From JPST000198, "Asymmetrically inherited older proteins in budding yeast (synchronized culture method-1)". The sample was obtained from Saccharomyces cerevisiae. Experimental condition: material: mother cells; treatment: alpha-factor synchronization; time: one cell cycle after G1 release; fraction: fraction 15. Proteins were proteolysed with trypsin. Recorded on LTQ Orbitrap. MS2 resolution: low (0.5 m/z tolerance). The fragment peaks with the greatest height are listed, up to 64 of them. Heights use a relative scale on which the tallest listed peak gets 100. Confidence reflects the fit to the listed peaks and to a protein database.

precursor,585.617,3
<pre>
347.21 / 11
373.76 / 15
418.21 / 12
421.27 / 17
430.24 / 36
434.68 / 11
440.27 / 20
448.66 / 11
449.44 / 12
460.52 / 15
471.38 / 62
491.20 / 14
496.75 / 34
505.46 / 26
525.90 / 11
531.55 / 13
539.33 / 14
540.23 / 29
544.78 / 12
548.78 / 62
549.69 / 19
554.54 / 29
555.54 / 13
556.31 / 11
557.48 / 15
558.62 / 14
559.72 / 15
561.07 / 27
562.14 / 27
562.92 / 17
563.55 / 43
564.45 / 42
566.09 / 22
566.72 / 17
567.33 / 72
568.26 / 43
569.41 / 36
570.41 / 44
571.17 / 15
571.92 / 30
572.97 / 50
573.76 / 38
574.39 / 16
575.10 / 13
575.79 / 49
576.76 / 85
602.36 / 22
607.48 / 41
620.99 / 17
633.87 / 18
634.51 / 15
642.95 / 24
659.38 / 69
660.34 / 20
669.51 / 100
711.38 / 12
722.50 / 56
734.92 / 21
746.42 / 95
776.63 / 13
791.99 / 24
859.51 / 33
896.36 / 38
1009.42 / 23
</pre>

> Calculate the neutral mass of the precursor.
Taking the proton mass 1.00728 off the m/z and then multiplying by 3 gives 1753.829 Da.

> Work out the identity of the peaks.
373.76 -> y8 2+, 418.21 -> b4, 430.24 -> y9 2+, 448.66 -> b8 2+, 471.38 -> y5, 505.46 -> b9 2+, 548.78 -> b10 2+, 602.36 -> y6, 620.99 -> y12 2+, 642.95 -> b12 2+, 659.38 -> y7, 660.34 -> y7 isotope, 669.51 -> y13 2+, 734.92 -> y14 2+, 746.42 -> y8, 776.63 -> b15 2+, 791.99 -> y15 2+, 859.51 -> y9, 896.36 -> b8, 1009.42 -> b9

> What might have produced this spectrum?
DGNMPHMIISGMPGIGK (99%)

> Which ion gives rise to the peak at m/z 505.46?
The ion b9 2+ gives the peak at m/z 505.46; it corresponds to the first 9 residues (DGNMPHMII), charge 2+.

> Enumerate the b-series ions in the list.
b4, b8, b9, b10, b12 and b15.

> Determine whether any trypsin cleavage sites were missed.
Zero missed sites.

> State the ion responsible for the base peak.
m/z 669.51 = y13 2+; the last 13 residues (PHMIISGMPGIGK), charge 2+.